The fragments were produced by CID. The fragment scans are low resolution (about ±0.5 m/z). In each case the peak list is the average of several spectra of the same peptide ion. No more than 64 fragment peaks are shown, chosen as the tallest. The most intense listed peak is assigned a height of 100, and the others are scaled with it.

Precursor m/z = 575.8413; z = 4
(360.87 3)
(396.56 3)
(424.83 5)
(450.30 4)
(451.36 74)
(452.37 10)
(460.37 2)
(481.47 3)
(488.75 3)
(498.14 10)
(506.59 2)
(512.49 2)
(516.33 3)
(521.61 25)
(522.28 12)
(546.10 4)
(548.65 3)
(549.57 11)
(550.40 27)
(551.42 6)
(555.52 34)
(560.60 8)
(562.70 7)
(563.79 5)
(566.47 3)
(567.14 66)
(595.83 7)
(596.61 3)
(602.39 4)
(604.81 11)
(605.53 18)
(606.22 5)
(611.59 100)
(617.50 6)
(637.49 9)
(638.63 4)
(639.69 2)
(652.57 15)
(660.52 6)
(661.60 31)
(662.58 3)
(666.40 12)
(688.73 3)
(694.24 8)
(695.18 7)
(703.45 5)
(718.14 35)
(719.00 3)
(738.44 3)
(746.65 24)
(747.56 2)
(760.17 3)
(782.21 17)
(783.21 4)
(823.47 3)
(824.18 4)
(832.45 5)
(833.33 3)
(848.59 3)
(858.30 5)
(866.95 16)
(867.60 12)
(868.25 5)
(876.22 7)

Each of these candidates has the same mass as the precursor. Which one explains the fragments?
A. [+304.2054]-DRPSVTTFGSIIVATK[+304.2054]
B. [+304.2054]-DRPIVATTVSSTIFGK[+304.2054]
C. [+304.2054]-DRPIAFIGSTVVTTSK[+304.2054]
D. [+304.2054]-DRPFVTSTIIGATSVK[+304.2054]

D, sequence [+304.2054]-DRPFVTSTIIGATSVK[+304.2054]. The b and y ions that match come to 3 for A, 3 for B, 3 for C and 13 for D.

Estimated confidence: 99%
Identified fragments: 451.36 [y1], 550.40 [y2], 637.49 [y3], 738.44 [y4], 604.81 [b8++], 661.60 [b9++], 718.14 [b10++], 746.65 [b11++], 782.21 [b12++], 652.57 [b9-H2O++], 452.37 [y1 iso1], 551.42 [y2 iso1], 638.63 [y3 iso1]